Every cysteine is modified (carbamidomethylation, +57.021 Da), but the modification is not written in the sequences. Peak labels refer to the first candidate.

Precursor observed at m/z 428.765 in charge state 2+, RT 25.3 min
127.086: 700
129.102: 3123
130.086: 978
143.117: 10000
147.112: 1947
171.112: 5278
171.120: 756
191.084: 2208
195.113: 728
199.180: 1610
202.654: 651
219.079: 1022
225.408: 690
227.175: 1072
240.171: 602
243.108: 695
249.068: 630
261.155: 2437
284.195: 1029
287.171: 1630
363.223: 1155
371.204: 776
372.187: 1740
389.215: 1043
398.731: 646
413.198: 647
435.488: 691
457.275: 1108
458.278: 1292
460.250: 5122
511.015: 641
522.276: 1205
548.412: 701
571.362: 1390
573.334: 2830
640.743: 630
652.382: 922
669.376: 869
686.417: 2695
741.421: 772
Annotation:
147.112  y(1)
261.155  y(2)
389.215  y(3)
460.250  y(4)
573.334  y(5)
287.171  y(5)^2
686.417  y(6)
171.112  b(2)
284.195  b(3)
129.102  y(1)-H2O
130.086  y(1)-NH3
371.204  y(3)-H2O
372.187  y(3)-NH3
143.117  a(2)
199.180  internal LL-CO
227.175  internal LL
243.108  internal QN
Best candidate: AVLLAQNK (99%)
Modified residues: none
Calculated mass: 855.5178 Da
Bonds covered: 6 of 7
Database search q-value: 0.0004
Species: Flavobacterium johnsoniae
Observed mass: 855.515 Da

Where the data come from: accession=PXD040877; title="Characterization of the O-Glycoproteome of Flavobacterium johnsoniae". Sample: Flavobacterium johnsoniae UW101. Peptides were generated by digestion with trypsin. Instrument used: Orbitrap Fusion Lumos.